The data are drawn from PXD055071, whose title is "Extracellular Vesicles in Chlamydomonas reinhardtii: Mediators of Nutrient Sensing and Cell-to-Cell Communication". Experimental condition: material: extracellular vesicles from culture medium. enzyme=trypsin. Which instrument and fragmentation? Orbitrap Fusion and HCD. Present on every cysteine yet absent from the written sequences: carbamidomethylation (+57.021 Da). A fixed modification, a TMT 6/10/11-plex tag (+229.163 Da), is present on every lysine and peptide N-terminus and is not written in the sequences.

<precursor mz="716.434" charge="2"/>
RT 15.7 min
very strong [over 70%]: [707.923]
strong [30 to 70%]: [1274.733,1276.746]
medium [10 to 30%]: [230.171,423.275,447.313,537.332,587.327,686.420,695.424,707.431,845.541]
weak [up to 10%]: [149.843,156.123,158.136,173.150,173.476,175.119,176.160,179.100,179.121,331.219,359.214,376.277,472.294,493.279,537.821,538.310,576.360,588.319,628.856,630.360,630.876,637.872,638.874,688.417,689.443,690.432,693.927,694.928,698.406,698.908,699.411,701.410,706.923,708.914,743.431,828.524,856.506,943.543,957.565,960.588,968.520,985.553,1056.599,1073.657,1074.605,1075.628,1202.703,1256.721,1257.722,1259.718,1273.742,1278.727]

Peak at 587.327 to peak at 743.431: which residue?
That is a gap of 156.104, so it matches arginine (R) (residue mass 156.101).

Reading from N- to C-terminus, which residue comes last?
Lysine, symbol K.

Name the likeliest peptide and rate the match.
ELDRLEAK
Probability correct: 99%

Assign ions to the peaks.
tag ion: 230.171
a1: 331.219
b1: 359.214
y1: 376.277
y5 2+: 423.275
y2: 447.313
b2: 472.294
b6 2+: 493.279
y7 2+: 537.332
y3: 576.360
b3: 587.327
y4: 689.443
parent-H2O 2+: 707.431
parent-NH3 2+: 707.923
b4: 743.431
y5-NH3: 828.524
y5: 845.541
b5: 856.506
y6-NH3: 943.543
a6: 957.565
b6-NH3: 968.520
b6: 985.553
b7: 1056.599
y7: 1073.657

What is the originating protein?
Uncharacterized protein (CHLRE_06g299100v5, A0A2K3DR00), residues 223 to 230.